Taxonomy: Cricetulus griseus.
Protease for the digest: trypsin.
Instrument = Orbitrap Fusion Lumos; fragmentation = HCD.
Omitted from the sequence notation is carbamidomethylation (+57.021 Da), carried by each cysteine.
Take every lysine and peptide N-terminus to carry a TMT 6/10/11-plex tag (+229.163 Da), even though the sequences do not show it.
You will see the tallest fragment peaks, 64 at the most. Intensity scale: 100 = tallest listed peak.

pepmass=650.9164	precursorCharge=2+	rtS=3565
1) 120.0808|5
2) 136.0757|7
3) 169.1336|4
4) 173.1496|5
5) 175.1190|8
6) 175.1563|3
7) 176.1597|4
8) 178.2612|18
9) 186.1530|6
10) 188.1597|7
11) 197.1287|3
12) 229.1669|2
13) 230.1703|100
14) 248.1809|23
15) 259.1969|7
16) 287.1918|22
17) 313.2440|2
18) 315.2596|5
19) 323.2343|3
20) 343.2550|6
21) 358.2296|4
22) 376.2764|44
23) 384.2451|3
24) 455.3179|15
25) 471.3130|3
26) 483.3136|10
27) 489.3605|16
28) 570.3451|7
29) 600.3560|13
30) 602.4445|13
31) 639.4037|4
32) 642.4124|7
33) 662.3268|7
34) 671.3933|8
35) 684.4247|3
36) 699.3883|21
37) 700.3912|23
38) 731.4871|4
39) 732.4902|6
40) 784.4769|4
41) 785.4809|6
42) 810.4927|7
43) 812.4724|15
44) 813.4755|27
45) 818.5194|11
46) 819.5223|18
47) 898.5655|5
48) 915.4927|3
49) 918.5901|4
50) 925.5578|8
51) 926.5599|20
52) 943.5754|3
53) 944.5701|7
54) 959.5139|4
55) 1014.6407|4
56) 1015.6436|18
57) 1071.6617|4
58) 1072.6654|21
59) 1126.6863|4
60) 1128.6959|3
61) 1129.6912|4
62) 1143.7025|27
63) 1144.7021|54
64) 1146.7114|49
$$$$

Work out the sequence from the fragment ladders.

Precursor at m/z 650.9164 and 2+, hence neutral mass 1299.818 Da.

The y ladder begins at 19.018 (water plus a proton) and is read from the C-terminus:
y1 376.2764: +357.2586 = K(+229.16)
y2 489.3605: +113.0841 = L/I
y3 602.4445: +113.0840 = L/I
y4 731.4871: +129.0426 = E
y5 818.5194: +87.0323 = S
y7 1014.6407: +196.1213 = tentatively P + V, order unknown
MH+ minus the last y ion: 286.18 = G with the terminal +229.16

Start at 1.007 (a proton) and follow the b series from the N-terminus:
b1 287.1918: +286.1845 = G with the terminal +229.16
b2 384.2451: +97.0533 = P
b3 483.3136: +99.0685 = V
b4 570.3451: +87.0315 = S
b5 699.3883: +129.0432 = E
b6 812.4724: +113.0841 = L/I
b7 925.5578: +113.0854 = L/I
(MH+ - H2O) less the final b ion: 357.26 = K(+229.16)

GPVSELLK matches; calculated mass 1299.817 Da. The masses do not tell L from I, so that choice is not read from the ladders.

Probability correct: 0.99
Matched peaks: 230.1703 is whole tag, 259.1969 is a1, 287.1918 is b1, 376.2764 is y1, 384.2451 is b2, 455.3179 is a3, 483.3136 is b3, 489.3605 is y2, 570.3451 is b4, 602.4445 is y3, 671.3933 is a5, 699.3883 is b5, 731.4871 is y4, 784.4769 is a6, 812.4724 is b6, 818.5194 is y5, 925.5578 is b7, 1014.6407 is y7